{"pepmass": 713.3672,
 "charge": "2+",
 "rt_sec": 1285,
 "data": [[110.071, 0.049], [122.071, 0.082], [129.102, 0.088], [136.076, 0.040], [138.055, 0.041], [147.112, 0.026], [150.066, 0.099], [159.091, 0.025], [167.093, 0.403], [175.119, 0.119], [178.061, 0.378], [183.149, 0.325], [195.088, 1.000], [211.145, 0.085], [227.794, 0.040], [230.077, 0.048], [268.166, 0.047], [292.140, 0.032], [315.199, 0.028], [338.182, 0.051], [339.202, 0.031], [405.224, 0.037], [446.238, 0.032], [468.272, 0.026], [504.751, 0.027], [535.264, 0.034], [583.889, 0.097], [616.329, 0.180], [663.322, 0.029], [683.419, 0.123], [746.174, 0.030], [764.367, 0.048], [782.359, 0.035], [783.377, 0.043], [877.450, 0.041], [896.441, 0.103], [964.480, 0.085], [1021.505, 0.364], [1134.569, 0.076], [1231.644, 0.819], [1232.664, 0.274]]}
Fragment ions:
175.119  y1 +R
535.264  y5
663.322  y6 +Q
764.367  y7 +T
877.450  y8 +L
964.480  y9 +S
1021.505  y10 +G
1231.644  y12 +PI
616.329  y12++
195.088  b2 +GH
292.140  b3 +P
405.224  b4 +I
446.238  b9++
167.093  a2
183.149  int. PI-CO
211.145  int. PI
268.166  int. PIG
110.071  Imm-H
Peptide: GHPIGSLTQMGTAR [secure]
Mods: none
Molecular formula: C59H100N20O19S
Bonds covered: 9 of 13
From protein: Myo-inositol-1-phosphate synthase (MXAN_0452, Q1DF51)
Location: 40-53
Taxon: Myxococcus xanthus
Measured neutral mass: 1424.720 Da
Order taken from the database: G1-H2, M10-A13

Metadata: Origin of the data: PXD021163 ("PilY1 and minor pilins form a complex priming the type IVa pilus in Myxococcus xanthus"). The sample was obtained from Myxococcus xanthus DK 1622. Sample conditions: strain: DK1622 derivative. Digest: trypsin. Instrument | Q Exactive.